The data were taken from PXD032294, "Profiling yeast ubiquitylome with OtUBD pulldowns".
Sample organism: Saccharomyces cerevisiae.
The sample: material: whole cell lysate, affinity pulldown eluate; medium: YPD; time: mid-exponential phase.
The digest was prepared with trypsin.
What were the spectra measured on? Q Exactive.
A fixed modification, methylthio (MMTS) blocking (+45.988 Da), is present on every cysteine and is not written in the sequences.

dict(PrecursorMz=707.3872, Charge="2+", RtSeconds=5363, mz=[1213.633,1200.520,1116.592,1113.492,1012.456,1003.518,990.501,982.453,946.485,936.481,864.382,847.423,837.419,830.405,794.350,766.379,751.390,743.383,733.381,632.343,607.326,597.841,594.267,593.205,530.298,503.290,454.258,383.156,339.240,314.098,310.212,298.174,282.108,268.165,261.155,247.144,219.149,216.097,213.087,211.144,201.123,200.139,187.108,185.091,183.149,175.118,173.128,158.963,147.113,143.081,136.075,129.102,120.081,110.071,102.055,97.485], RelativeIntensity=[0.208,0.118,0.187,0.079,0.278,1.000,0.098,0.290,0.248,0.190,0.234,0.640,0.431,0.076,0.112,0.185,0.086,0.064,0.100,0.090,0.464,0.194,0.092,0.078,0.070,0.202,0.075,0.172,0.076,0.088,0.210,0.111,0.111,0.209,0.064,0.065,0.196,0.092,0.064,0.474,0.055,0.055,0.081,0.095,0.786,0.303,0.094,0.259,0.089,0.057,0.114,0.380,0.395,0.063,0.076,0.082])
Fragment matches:
175.12  y1
503.29  y4
632.34  y5
733.38  y6
847.42  y7
946.49  y8
1003.52  y9
1116.59  y10
1213.63  y11
607.33  y11²⁺
201.12  b2
298.17  b3
830.41  y7-NH3
173.13  a2
268.17  internal-PLG
102.06  imm(E)
Putative peptide: ISPLGVNTESIQR [99%]
Mods: none; Chemical formula: C60H104N18O21; Bonds covered: 9 of 12; Source protein: Chromatin modification-related protein EAF1 (EAF1, Q06337); Protein positions: 738-750; Organism: Saccharomyces cerevisiae; Observed mass: 1412.760 Da; Order taken from the database: I1-S2, S10-Q12